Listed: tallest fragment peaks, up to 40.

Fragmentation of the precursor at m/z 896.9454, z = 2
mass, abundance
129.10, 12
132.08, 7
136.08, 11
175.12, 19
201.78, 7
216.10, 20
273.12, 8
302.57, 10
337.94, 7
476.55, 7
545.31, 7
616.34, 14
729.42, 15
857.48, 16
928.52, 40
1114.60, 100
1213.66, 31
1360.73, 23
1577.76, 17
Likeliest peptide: SQGC[Carbamidomethyl]FVWAQLAAEAVR
Estimated confidence: 99%
Chemical formula: C79H121N23O23S
Intensity explained: 79%
Bonds covered: 11 of 15
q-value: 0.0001
Protein's organism: Aspergillus brasiliensis
Precursor neutral mass: 1791.876 Da
Labelled peaks:
175.12 y1
545.31 y5
616.34 y6
729.42 y7
857.48 y8
928.52 y9
1114.60 y10
1213.66 y11
1360.73 y12
216.10 b2
273.12 b3

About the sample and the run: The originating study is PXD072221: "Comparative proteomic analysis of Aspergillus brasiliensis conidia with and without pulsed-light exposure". The analysed material came from Aspergillus brasiliensis CBS 101740. Shotgun proteomics compared Aspergillus brasiliensis conidia exposed to a high-fluence pulsed-light treatment (xenon lamp) with untreated conidia, to assess molecular alterations such as oxidative damage. Four biological replicates per condition, label-free. The sample: strain: CBS 101740; material: conidia; treatment: untreated control; dose: 0 J/cm2. Cleaved with trypsin. MS used: Q Exactive HF.